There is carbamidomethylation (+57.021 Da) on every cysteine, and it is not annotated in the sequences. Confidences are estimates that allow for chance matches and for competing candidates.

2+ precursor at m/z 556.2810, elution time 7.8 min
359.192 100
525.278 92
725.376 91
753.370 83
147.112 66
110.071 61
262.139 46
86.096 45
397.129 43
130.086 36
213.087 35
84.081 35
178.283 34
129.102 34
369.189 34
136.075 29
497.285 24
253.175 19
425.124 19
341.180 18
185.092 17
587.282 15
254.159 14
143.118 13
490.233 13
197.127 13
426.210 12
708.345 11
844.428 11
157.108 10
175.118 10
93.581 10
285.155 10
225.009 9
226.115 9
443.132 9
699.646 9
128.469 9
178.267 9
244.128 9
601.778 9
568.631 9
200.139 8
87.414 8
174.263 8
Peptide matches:
  RPDGVPMPDK [99%]
Modified residues: none
Chemical formula: C47H78N14O15S
Intensity explained: 65%
Bonds covered: 8 of 9
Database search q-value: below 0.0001
Cleavage: one end was not made by the enzyme
Order taken from the database: R1-P2
Marked peaks:
- 84.081: Imm-K-NH3
- 129.102: y1-H2O
- 130.086: y1-NH3
- 147.112: y1
- 185.092: int. PD-CO
- 197.127: int. VP
- 213.087: int. PD
- 244.128: y2-H2O
- 254.159: b2
- 262.139: y2
- 341.180: y3-H2O
- 359.192: y3
- 369.189: b3
- 426.210: b4
- 490.233: y4
- 497.285: a5
- 525.278: b5
- 587.282: y5
- 725.376: a7
- 753.370: b7

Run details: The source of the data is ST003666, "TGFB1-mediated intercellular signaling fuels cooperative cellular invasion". This sample is of Homo sapiens origin. Sample details: material: conditioned medium; strain: follower subpopulation. Cleavage enzyme: trypsin. The instrument was Thermo Orbitrap Fusion Lumos Tribrid, and the fragmentation method was HCD.